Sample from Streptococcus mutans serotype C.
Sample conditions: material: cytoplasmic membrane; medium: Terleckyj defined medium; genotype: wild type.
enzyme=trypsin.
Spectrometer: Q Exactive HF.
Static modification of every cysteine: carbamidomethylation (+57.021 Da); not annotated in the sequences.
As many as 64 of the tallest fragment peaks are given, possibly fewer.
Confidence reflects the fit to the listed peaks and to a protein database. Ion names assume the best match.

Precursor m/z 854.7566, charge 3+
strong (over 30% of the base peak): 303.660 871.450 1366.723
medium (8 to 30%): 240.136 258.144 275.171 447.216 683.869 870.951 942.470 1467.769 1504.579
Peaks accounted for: y17 2+ 13C at 871.450, y14 at 1366.723, y2-NH3 at 258.144, y17 2+ at 870.951, y2 at 275.171, y14 2+ at 683.869, y15 at 1467.769, y4 at 447.216
Candidate peptides:
1. SATSNDFVCLTPGIRPAGSAIGDQK: toss-up